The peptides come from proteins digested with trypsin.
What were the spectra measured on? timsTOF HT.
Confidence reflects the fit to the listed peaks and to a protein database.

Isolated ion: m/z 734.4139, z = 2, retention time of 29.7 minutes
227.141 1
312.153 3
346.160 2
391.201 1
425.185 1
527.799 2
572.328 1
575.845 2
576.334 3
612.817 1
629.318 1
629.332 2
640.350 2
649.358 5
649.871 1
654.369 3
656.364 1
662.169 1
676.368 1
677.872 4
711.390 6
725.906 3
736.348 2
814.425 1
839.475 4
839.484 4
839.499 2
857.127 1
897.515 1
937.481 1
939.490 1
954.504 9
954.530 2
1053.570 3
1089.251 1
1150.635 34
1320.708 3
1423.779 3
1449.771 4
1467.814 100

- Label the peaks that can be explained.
  654.37  y(5)
711.39  y(6)
839.48  y(7)
954.50  y(8)
1053.57  y(9)
1150.64  y(10)
649.36  y(11) 2+
677.87  y(12) 2+
629.33  b(6)
937.48  y(8)-NH3
640.35  y(11)-H2O 2+
1467.81  parent

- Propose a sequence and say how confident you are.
  LGFPVDKGQITHR
Probability correct: 0.99

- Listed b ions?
  b6.

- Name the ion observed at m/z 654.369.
  At m/z 654.369: y(5), corresponding to the last 5 residues (QITHR), charge 1+.

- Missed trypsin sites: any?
  Number missed: 1, directly after K7.

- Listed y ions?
  y5, y6, y7, y8, y9, y10, y11 and y12.